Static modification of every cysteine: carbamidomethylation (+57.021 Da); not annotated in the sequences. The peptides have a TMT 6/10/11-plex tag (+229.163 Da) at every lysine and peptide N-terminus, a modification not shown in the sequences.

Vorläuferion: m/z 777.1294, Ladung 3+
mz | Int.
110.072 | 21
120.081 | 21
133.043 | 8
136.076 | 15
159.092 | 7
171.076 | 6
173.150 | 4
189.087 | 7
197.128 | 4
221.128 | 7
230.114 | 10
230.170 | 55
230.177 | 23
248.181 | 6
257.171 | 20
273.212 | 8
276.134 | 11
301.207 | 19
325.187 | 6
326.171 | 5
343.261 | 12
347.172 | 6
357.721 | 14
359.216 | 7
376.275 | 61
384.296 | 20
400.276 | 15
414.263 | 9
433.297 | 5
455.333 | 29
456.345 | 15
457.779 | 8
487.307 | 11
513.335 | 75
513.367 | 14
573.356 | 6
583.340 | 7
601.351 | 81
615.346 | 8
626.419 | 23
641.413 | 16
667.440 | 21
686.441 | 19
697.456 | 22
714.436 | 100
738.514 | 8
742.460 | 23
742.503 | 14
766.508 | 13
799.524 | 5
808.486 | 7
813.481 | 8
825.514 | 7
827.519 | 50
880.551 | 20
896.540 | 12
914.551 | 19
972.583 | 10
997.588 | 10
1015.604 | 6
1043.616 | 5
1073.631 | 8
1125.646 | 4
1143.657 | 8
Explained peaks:
110.072,immonium H
120.081,immonium F
171.076,internal ST-H2O
189.087,internal ST
230.114,internal TQ
230.170,tag ion
257.171,y(2)++
273.212,a(1)
276.134,internal FQ
301.207,b(1)
347.172,internal FQA
376.275,y(1)
400.276,b(2)
487.307,b(3)
513.335,y(2)
573.356,a(4)
583.340,b(4)-H2O
601.351,b(4)
626.419,y(3)
686.441,a(5)
697.456,y(4)
714.436,b(5)
799.524,a(6)
825.514,y(5)
827.519,b(6)
896.540,b(7)-H2O
914.551,b(7)
972.583,y(6)
997.588,b(8)-H2O
1015.604,b(8)
1073.631,y(7)
1125.646,b(9)-H2O
1143.657,b(9)
First choice: AVSNLLSTQLTFQAIHK
ID confidence: 0.99
Next best: none close
PTMs: only the fixed ones; Explained intensity: 67%; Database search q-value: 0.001; From protein: cGMP-inhibited 3',5'-cyclic phosphodiesterase 3A (PDE3A, Q14432); Order not fixed by the main ion series: none

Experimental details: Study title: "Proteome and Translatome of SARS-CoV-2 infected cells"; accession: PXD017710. Material from Homo sapiens was analysed. Sample details: run type: fraction series; material: cells; fraction: 8. The proteins were cleaved with trypsin. The instrument in this experiment was Q Exactive HF; ions were fragmented by HCD.